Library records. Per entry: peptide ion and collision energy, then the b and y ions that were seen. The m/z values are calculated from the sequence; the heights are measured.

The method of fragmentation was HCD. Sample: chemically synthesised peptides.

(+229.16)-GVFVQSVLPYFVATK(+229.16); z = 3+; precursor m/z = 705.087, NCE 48
287.19=9 <b1>
376.28=28 <y1>
386.26=43 <b2>
477.32=31 <y2>
533.33=100 <b3>
548.36=38 <y3>
632.40=64 <b4>
647.43=18 <y4>
760.46=35 <b5>
794.50=11 <y5>
847.49=33 <b6>
946.56=9 <b7>
1054.61=4 <y7>
1059.64=2 <b8>

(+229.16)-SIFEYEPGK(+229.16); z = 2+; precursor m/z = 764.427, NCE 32
317.20=29 <b1>
376.28=12 <y1>
430.29=27 <b2>
433.30=5 <y2>
530.35=100 <y3>
577.35=16 <b3>
659.39=16 <y4>
706.40=34 <b4>
822.46=19 <y5>
869.46=19 <b5>
951.50=10 <y6>
998.50=41 <b6>
1095.56=1 <b7>
1098.57=16 <y7>
1152.58=2 <b8>
1211.65=5 <y8>

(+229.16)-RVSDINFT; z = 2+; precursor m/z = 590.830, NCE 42
120.07=4 <y1>
267.13=4 <y2>
344.20=100 <b4++>
386.27=5 <b1>
400.75=6 <b5++>
457.77=23 <b6++>
572.37=4 <b3>
687.40=49 <b4>
800.48=7 <b5>
914.53=23 <b6>

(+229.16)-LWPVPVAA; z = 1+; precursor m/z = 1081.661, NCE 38
260.16=1 <y3>
343.25=100 <b1>
357.21=17 <y4>
529.33=80 <b2>
626.39=20 <b3>
725.45=21 <b4>
739.41=1 <y7>
921.58=2 <b6>

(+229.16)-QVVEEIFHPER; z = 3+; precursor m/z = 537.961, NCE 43
120.08=38 <Imm-F>
175.12=55 <y1>
269.64=14 <y4++>
304.16=6 <y2>
343.17=2 <y5++>
358.23=65 <b1>
401.21=100 <y3>
457.30=79 <b2>
538.27=34 <y4>
556.37=42 <b3>
685.41=40 <b4>
798.43=8 <y6>
814.45=61 <b5>
927.53=12 <b6>
1056.51=4 <y8>
1074.60=1 <b7>
1155.58=1 <y9>
1254.65=1 <y10>

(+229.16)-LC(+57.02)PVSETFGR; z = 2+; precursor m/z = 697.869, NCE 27
175.12=29 <y1>
232.14=7 <y2>
343.25=100 <b1>
379.21=5 <y3>
480.26=52 <y4>
503.28=74 <b2>
526.75=8 <y9++>
600.34=3 <b3>
609.30=2 <y5>
696.33=15 <y6>
786.44=9 <b5>
795.40=3 <y7>
892.45=47 <y8>
915.48=26 <b6>
1016.53=13 <b7>
1052.48=43 <y9>
1163.60=7 <b8>
1220.62=5 <b9>

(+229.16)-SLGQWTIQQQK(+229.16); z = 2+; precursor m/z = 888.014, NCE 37
317.20=71 <b1>
376.28=53 <y1>
430.29=33 <b2>
487.31=48 <b3>
504.33=61 <y2>
615.37=100 <b4>
632.39=41 <y3>
760.45=45 <y4>
801.45=42 <b5>
873.54=24 <y5>
902.49=55 <b6>
974.58=27 <y6>
1015.58=23 <b7>
1143.64=21 <b8>
1160.66=21 <y7>
1271.69=12 <b9>
1288.72=6 <y8>
1345.74=9 <y9>
1399.75=4 <b10>
1458.83=4 <y10>

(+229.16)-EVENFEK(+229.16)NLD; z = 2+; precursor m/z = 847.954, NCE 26
359.21=8 <b1>
458.28=5 <b2>
587.32=6 <b3>
667.87=6 <b7++>
701.37=2 <b4>
718.43=4 <y4>
724.89=11 <b8++>
781.43=27 <b9++>
847.47=100 <y5>
977.48=3 <b6>
994.54=1 <y6>
1108.58=2 <y7>
1237.63=2 <y8>
1336.69=2 <y9>

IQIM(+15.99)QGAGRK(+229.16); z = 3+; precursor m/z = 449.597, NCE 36
242.15=81 <b2>
295.20=10 <y3++>
330.72=10 <y4++>
359.23=52 <y5++>
376.28=52 <y1>
423.26=81 <y6++>
496.78=67 <y7++>
553.32=100 <y8++>
617.35=43 <y9++>
717.46=10 <y5>
845.52=10 <y6>

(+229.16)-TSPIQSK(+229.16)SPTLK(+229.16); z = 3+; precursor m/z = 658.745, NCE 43
331.22=74 <b1>
376.28=100 <y1>
418.25=94 <b2>
489.36=41 <y2>
515.30=4 <b3>
590.41=18 <y3>
600.87=19 <b7++>
609.89=9 <y7++>
628.39=29 <b4>
644.39=18 <b8++>
673.92=17 <y8++>
687.46=100 <y4>
730.47=8 <y9++>
743.44=12 <b10++>
756.45=32 <b5>
774.49=55 <y5>
778.99=30 <y10++>
799.98=3 <b11++>
822.51=11 <y11++>
843.48=16 <b6>
1200.74=3 <b7>
1218.78=6 <y7>

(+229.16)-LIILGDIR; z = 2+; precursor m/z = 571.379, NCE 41
175.12=24 <y1>
288.20=100 <y2>
343.25=26 <b1>
456.34=26 <b2>
569.42=20 <b3>
573.34=2 <y5>
682.51=6 <b4>
686.42=3 <y6>
739.53=3 <b5>
799.50=5 <y7>
854.55=23 <b6>

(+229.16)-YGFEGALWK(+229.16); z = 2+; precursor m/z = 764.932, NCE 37
376.28=92 <y1>
393.23=51 <b1>
450.26=44 <b2>
562.36=99 <y2>
597.32=38 <b3>
675.44=44 <y3>
726.37=57 <b4>
746.48=17 <y4>
783.39=46 <b5>
803.50=63 <y5>
854.42=100 <b6>
932.54=26 <y6>
967.51=82 <b7>
1079.61=12 <y7>
1136.63=48 <y8>
1153.59=23 <b8>